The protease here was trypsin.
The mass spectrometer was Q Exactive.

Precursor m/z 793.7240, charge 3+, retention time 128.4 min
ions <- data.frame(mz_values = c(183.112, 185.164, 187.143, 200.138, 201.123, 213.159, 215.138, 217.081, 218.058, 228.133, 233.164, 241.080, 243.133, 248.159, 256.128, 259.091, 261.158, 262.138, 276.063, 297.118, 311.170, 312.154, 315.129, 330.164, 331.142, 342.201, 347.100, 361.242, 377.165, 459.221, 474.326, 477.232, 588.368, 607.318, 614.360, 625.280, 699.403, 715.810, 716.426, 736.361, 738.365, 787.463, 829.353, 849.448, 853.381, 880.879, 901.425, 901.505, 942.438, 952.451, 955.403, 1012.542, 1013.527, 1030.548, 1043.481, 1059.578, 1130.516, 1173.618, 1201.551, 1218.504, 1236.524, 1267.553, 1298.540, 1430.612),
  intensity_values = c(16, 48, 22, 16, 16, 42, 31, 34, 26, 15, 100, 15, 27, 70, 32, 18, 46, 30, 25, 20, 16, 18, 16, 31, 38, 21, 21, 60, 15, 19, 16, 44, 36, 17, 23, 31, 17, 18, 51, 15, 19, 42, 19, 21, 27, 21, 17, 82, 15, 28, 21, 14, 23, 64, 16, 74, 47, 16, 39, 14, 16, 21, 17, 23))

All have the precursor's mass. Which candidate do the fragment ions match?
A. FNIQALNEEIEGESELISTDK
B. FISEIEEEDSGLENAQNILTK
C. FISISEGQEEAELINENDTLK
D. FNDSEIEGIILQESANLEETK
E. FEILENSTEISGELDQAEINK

FISEIEEEDSGLENAQNILTK (B). Number of matched b and y ions: 1 for A, 11 for B, 3 for C, 1 for D and 1 for E.

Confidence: high
Labelled peaks:
233.16  a2
248.16  y2
261.16  b2
297.12  ENA-H2O internal
312.15  ISE-H2O internal
315.13  ENA internal
330.16  ISE internal
361.24  y3
459.22  b4-H2O
474.33  y4
477.23  b4
588.37  y5
699.40  y6-NH3
716.43  y6
787.46  y7
901.51  y8
1012.54  y9-H2O
1013.53  y9-NH3
1030.55  y9
1218.50  b11-H2O
1236.52  b11